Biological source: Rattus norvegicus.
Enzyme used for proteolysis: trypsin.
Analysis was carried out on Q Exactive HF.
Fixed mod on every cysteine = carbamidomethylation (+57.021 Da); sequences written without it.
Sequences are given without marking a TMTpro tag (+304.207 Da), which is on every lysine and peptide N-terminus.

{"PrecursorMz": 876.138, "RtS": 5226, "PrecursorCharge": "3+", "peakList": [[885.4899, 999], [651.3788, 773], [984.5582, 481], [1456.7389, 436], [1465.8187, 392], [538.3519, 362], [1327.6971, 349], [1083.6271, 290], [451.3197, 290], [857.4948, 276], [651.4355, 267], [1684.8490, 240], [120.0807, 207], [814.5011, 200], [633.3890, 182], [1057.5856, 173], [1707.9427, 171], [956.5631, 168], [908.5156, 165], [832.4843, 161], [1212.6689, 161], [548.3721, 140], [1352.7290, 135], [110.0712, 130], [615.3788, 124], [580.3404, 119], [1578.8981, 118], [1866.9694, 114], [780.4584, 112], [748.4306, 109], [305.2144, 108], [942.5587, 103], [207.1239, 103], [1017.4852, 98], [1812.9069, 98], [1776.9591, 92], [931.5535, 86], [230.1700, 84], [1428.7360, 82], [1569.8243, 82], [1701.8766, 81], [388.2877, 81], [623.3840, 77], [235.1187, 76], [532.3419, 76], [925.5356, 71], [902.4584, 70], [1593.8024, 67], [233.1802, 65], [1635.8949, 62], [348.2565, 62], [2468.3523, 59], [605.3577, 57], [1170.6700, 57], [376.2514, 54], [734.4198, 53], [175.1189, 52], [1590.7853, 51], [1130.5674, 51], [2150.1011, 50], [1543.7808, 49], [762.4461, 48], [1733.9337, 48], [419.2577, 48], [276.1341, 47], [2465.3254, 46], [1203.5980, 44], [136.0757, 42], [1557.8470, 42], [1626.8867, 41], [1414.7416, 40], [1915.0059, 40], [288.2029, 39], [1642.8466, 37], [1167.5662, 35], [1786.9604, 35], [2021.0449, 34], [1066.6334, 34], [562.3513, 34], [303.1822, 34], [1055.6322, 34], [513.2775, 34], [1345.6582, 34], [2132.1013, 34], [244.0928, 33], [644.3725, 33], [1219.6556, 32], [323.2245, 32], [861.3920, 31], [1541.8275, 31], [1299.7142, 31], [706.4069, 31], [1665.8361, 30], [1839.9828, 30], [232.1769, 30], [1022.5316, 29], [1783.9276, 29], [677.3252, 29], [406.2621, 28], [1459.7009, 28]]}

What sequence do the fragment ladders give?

Precursor m/z = 876.138, charge = 3+, neutral mass = 2625.392 Da.

In the y series, reading runs from the C-terminus and begins at water plus a proton (19.018):
y1 451.3197: +432.3019 = K(+304.21)
y2 538.3519: +87.0322 = S
y3 651.4355: +113.0836 = L/I
y4 814.5011: +163.0656 = Y
y5 942.5587: +128.0576 = Q
y6 1057.5856: +115.0269 = D
y7 1170.6700: +113.0844 = L/I
y8 1299.7142: +129.0442 = E
y9 1414.7416: +115.0274 = D
y10 1543.7808: +129.0392 = E
y11 1642.8466: +99.0658 = V
The last y ion falls 983.55 short of MH+, which corresponds to an unread stretch

Here is the b series, read from the N-terminus and starting from a proton (1.007):
b1 376.2514: +375.2441 = A with the terminal +304.21
b3 580.3404: +204.0890 = perhaps F + G (order unknown)
b4 651.3788: +71.0384 = A
b5 748.4306: +97.0518 = P
b6 885.4899: +137.0593 = H
b7 984.5582: +99.0683 = V
b8 1083.6271: +99.0689 = V
b9 1212.6689: +129.0418 = E
b10 1327.6971: +115.0282 = D
b11 1456.7389: +129.0418 = E
b12 1569.8243: +113.0854 = L/I
b13 1684.8490: +115.0247 = D
b14 1812.9069: +128.0579 = Q

Combined: A<204.0890>APHVVEDELDQYLSK. These steps give only the mass of each gap. L = Leu or Ile.

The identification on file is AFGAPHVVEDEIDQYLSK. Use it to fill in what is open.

FG weighs 204.090, for the gap of 204.0890.
Whole peptide: calculated 2625.394 Da, measured 2625.392.

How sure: 0.99
What each peak is: 110.0712 -> Imm-H | 120.0807 -> Imm-F | 136.0757 -> Imm-Y | 207.1239 -> internal PH-CO | 235.1187 -> internal PH | 244.0928 -> internal DQ | 276.1341 -> internal FGA | 305.2144 -> whole tag | 348.2565 -> a1 | 376.2514 -> b1 | 451.3197 -> y1 | 538.3519 -> y2 | 580.3404 -> b3 | 623.3840 -> a4 | 651.3788 -> b4 | 651.4355 -> y3 | 677.3252 -> internal PHVVED | 748.4306 -> b5 | 814.5011 -> y4 | 857.4948 -> a6 | 885.4899 -> b6 | 925.5356 -> y5-NH3 | 942.5587 -> y5 | 956.5631 -> a7 | 984.5582 -> b7 | 1055.6322 -> a8 | 1057.5856 -> y6 | 1083.6271 -> b8 | 1170.6700 -> y7 | 1212.6689 -> b9 | 1299.7142 -> y8 | 1327.6971 -> b10 | 1414.7416 -> y9 | 1428.7360 -> a11 | 1456.7389 -> b11 | 1541.8275 -> a12 | 1543.7808 -> y10 | 1569.8243 -> b12 | 1642.8466 -> y11 | 1684.8490 -> b13 | 1812.9069 -> b14